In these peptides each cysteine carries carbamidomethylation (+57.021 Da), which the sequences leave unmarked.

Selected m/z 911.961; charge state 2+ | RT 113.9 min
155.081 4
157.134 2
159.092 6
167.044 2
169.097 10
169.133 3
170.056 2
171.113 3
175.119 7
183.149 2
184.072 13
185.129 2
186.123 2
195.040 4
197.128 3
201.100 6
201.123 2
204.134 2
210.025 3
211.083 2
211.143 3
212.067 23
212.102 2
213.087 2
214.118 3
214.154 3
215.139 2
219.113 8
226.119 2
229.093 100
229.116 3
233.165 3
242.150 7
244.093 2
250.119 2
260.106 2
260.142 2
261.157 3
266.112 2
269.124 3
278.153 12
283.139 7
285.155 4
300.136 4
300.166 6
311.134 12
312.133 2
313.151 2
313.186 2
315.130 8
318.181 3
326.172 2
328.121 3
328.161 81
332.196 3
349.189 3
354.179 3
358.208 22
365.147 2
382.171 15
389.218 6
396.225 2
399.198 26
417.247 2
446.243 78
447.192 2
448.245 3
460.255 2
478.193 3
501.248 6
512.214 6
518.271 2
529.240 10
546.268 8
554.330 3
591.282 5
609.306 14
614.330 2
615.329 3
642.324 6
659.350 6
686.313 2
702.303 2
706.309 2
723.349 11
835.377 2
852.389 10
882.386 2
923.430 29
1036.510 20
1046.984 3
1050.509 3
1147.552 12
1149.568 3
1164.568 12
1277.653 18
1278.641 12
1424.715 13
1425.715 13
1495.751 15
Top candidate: NNVAFLQIAENYPAMK
Chance of being right: 99%
Mods: none
Elemental formula: C82H127N21O24S
Calculated monoisotopic mass: 1821.9084 Da
Bond coverage: 13 of 15
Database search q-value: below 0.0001
Labelled peaks: 278.153 is y2, 349.189 is y3, 446.243 is y4, 609.306 is y5, 723.349 is y6, 852.389 is y7, 923.430 is y8, 1036.510 is y9, 1164.568 is y10, 1277.653 is y11, 1424.715 is y12, 1495.751 is y13, 229.093 is b2, 328.161 is b3, 399.198 is b4, 546.268 is b5, 659.350 is b6, 260.142 is y2-H2O, 1147.552 is y10-NH3, 211.083 is b2-H2O, 212.067 is b2-NH3, 311.134 is b3-NH3, 382.171 is b4-NH3, 529.240 is b5-NH3, 642.324 is b6-NH3, 201.100 is a2, 300.166 is a3, 518.271 is a5, 157.134 is int IA-CO, 169.097 is int PA, 171.113 is int VA, 185.129 is int IA, 186.123 is int NV-CO, 214.118 is int NV, 214.154 is int LQ-CO, 219.113 is int AF, 233.165 is int FL-CO, 242.150 is int LQ, 244.093 is int EN, 261.157 is int FL, 285.155 is int NVA, 300.136 is int PAM, 313.186 is int QIA, 315.130 is int AEN, 318.181 is int VAF, 332.196 is int AFL, 389.218 is int FLQ, 460.255 is int AFLQ, 478.193 is int AENY, 1425.715 is y12+i

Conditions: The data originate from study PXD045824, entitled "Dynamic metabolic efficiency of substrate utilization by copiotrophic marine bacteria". Species listed for the study: Alteromonas macleodii and Ruegeria pomeroyi DSS-3. The sample: strain: DSS-3; material: cells; medium: acetate. Digestion protease: trypsin. Acquired on Orbitrap Fusion.